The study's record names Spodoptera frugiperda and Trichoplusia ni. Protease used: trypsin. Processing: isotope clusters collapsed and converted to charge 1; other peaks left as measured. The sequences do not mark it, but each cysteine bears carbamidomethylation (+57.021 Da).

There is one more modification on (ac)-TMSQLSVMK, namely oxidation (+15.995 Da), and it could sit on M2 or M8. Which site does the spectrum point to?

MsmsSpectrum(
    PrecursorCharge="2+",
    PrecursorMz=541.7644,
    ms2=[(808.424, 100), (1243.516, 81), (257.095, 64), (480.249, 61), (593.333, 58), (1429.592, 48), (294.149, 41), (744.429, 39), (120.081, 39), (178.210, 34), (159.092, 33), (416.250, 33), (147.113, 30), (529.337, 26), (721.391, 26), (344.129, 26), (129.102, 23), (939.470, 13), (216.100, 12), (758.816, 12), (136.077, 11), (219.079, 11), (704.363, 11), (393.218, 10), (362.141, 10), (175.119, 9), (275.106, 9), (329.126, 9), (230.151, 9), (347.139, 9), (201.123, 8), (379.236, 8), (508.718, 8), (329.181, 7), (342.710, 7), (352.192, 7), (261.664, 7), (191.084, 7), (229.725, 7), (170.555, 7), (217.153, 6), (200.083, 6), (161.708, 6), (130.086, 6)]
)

The position is M8, as in (ac)-TMSQLSVM(ox)K. Evidence: y4 at 480.249, y5 at 593.333 and y7 at 808.424. Fits M8. Does not fit M2.

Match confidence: very high
What each peak is: 129.10 -> y1-18 | 130.09 -> y1-17 | 147.11 -> y1 | 191.08 -> int MS-28 | 201.12 -> int LS | 216.10 -> int SQ | 219.08 -> int MS | 230.15 -> y2-64 | 257.10 -> b2-18 | 275.11 -> b2 | 294.15 -> y2 | 329.13 -> int MSQ-18 | 329.18 -> int SQL | 344.13 -> b3-18 | 347.14 -> int MSQ | 352.19 -> y6-18^2 | 362.14 -> b3 | 393.22 -> y3 | 416.25 -> y4-64 | 480.25 -> y4 | 529.34 -> y5-64 | 593.33 -> y5 | 704.36 -> y6-17 | 721.39 -> y6 | 744.43 -> y7-64 | 808.42 -> y7 | 939.47 -> y8